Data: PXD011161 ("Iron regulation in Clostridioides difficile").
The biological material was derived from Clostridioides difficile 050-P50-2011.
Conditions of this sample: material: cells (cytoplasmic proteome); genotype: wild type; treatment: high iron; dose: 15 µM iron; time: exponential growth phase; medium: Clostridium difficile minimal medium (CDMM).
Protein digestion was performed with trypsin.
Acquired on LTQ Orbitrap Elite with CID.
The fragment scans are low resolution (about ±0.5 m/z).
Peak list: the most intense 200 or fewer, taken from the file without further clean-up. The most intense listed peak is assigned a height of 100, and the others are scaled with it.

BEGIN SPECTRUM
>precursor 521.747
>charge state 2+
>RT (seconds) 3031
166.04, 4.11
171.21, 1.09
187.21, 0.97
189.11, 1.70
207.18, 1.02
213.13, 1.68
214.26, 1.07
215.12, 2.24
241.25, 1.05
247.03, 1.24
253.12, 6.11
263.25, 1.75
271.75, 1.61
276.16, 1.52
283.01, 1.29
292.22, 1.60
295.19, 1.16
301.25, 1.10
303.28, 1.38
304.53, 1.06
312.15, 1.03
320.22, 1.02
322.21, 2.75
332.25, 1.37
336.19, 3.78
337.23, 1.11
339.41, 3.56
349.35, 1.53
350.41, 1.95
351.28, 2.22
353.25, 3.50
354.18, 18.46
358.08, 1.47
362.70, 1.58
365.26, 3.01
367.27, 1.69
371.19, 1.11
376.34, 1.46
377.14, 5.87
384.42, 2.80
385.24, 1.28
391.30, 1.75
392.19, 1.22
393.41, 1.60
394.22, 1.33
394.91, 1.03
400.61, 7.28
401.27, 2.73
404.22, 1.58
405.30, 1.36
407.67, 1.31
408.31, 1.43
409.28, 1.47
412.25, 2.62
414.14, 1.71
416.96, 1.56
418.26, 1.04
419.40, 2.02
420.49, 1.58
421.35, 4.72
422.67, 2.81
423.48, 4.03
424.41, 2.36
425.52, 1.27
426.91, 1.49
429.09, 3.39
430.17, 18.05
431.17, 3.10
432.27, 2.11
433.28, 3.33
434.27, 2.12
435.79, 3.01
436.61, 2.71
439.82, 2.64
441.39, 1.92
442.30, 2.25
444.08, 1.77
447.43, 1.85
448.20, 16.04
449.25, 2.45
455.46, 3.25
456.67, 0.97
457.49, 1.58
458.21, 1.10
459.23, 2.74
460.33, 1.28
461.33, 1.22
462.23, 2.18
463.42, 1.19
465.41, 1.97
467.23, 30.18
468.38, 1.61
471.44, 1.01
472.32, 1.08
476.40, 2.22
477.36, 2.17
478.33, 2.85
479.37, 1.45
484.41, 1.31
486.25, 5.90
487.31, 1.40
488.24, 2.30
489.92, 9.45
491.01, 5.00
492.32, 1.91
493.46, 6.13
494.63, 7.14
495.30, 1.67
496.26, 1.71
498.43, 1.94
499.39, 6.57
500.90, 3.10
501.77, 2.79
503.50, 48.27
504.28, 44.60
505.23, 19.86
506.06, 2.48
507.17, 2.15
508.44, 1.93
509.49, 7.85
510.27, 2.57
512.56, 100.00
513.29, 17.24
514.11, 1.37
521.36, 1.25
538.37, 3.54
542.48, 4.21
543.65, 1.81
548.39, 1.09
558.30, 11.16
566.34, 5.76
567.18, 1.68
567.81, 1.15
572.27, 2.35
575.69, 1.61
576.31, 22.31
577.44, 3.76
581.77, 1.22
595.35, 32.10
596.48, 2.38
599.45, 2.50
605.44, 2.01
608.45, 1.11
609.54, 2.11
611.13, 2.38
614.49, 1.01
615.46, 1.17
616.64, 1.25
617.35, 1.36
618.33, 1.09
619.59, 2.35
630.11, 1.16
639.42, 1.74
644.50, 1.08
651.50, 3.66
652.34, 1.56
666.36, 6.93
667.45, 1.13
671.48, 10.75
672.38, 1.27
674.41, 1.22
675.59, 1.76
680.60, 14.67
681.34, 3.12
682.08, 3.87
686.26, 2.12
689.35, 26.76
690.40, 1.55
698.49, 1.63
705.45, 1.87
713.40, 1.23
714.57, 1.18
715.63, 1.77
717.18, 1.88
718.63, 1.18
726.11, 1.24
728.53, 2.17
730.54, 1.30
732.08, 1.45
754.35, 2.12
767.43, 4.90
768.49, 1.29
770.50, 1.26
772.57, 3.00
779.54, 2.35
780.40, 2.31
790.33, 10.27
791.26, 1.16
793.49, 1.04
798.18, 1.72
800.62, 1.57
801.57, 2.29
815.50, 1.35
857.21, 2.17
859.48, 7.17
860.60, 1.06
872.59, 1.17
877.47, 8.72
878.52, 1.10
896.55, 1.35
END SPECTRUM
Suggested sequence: GAM(ox)TAGALTSF (prob. 99%)
Molecular formula: C44H71N11O16S
Monoisotopic mass: 1041.4801 Da
Share of listed intensity explained: 45%
Backbone bonds with an ion: 8 of 10
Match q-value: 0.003
Termini: one end was not made by the enzyme
Assigned peaks: 512.56 parent-H2O^2 | 595.35 y6 | 467.23 y4 | 689.35 b8 | 576.31 b7 | 505.23 b6 | 354.18 y3 | 430.17 b5-H2O | 448.20 b5 | 558.30 b7-H2O | 671.48 b8-H2O | 790.33 b9 | 877.47 b10 | 859.48 b10-H2O | 666.36 y7 | 253.12 y2 | 377.14 b4 | 767.43 y8 | 166.04 y1 | 336.19 y3-H2O | 577.44 b7 isotope | 538.37 y5 | 431.17 b5-H2O isotope | 506.06 b6 isotope | 596.48 y6 isotope | 468.38 y4 isotope | 690.40 b8 isotope | 768.49 y8 isotope | 672.38 b8-H2O isotope | 791.26 b9 isotope | 667.45 y7 isotope | 878.52 b10 isotope | 860.60 b10-H2O isotope